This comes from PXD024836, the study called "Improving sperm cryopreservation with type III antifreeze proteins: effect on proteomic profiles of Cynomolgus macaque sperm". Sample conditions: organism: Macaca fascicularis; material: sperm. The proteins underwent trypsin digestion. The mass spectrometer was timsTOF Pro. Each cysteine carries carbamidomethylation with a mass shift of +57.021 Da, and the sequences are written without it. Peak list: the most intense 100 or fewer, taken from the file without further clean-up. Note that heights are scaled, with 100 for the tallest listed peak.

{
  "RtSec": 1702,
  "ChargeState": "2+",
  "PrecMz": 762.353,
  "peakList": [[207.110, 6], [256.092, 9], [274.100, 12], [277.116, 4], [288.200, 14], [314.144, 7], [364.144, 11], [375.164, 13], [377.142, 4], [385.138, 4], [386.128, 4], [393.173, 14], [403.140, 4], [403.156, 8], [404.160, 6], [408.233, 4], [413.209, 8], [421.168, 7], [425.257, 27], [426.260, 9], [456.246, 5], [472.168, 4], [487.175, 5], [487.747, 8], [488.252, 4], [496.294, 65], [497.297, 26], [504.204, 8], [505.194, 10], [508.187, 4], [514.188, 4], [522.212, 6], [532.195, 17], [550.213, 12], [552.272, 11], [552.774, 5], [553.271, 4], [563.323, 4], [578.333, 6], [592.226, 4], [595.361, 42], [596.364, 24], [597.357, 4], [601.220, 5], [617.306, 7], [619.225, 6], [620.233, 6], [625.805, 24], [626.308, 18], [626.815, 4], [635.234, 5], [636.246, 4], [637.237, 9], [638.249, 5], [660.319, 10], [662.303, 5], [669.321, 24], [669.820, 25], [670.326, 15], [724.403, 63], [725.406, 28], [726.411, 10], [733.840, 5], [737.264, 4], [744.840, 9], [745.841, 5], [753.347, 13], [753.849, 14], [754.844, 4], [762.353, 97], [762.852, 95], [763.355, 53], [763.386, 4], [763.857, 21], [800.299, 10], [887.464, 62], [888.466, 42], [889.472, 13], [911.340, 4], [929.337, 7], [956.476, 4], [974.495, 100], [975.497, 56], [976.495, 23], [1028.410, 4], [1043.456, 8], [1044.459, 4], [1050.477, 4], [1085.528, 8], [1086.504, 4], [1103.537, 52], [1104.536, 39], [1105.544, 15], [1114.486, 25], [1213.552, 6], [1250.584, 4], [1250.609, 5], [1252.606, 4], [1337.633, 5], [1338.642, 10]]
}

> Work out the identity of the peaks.
288.200 → y2+ +LR
425.257 → y3+ +H
496.294 → y4+ +A
595.361 → y5+ +V
724.403 → y6+ +E
887.464 → y7+ +Y
974.495 → y8+ +S
487.747 → y8++
1103.537 → y9+ +E
552.272 → y9++
1250.609 → y10+ +F
625.805 → y10++
1337.633 → y11+ +S
669.321 → y11++
733.840 → y12++ +E
274.100 → b3+ +GES
421.168 → b4+ +F
550.213 → b5+ +E
637.237 → b6+ +S
800.299 → b7+ +Y
929.337 → b8+ +E
1028.410 → b9+ +V
408.233 → y3-NH3+
578.333 → y5-NH3+
956.476 → y8-H2O+
1085.528 → y9-H2O+
1086.504 → y9-NH3+
660.319 → y11-H2O++
256.092 → b3-H2O+
403.156 → b4-H2O+
532.195 → b5-H2O+
619.225 → b6-H2O+
911.340 → b8-H2O+
393.173 → a4+
522.212 → a5+
753.347 → prec-H2O++
762.353 → prec++
277.116 → int. FE
364.144 → int. ESF
426.260 → y3+ M+1
488.252 → y8++ M+1
497.297 → y4+ M+1
552.774 → y9++ M+1
553.271 → y9++ M+2
596.364 → y5+ M+1
626.308 → y10++ M+1
626.815 → y10++ M+2
669.820 → y11++ M+1
670.326 → y11++ M+2
725.406 → y6+ M+1
726.411 → y6+ M+2
753.849 → prec-H2O++ M+1
762.852 → prec++ M+1
763.355 → prec++ M+2
763.857 → prec++ M+3
888.466 → y7+ M+1
889.472 → y7+ M+2
975.497 → y8+ M+1
976.495 → y8+ M+2
1104.536 → y9+ M+1
1105.544 → y9+ M+2

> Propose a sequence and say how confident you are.
- GESFESYEVAHLR, confident